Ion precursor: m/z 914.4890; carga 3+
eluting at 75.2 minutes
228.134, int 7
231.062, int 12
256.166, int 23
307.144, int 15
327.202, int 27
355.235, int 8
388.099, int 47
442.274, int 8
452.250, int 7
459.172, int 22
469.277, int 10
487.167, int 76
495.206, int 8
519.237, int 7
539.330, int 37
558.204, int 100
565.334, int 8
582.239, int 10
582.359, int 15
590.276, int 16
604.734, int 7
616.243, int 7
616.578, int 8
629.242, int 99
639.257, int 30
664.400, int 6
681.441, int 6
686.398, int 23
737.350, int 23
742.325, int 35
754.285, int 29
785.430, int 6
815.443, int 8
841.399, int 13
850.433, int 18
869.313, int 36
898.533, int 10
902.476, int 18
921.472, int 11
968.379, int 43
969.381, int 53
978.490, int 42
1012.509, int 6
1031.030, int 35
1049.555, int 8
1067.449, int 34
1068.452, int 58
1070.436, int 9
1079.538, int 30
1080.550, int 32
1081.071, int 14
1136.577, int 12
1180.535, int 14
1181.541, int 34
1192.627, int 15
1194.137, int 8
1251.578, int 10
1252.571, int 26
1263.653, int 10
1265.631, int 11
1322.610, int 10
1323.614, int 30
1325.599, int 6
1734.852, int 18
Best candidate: AAIVNLVPTKPLC[+57.0215]VESFSEFPPLGR
ID confidence: fairly confident, 90%
Mods: carbamidomethylation on C13; Share of listed intensity explained: 23%; Source protein: Elongation factor 1-alpha (PSYICH_LOCUS4170, A0A9P0CKU5); Precursor neutral mass: 2740.445 Da
Assigned peaks: y5 = 539.33; y18 2+ = 1031.03; y19 2+ = 1080.55; internal IVN = 327.20; y6 = 686.40; b3 = 256.17; y8 = 902.48; y15 = 1734.85; b6 = 582.36; y10 = 1136.58; y11 = 1265.63; b5 = 469.28; b4 = 355.24; y21 2+ = 1194.14; y7 = 815.44; b6-NH3 = 565.33; y4 = 442.27; y9 = 1049.56; b5-NH3 = 452.25; b7 = 681.44; b7-NH3 = 664.40

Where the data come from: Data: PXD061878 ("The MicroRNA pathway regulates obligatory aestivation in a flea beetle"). The analysed material came from Psylliodes chrysocephalus. Sample conditions: material: whole body, adult females (pool of 4). The protease here was trypsin. Setup: Q Exactive, HCD.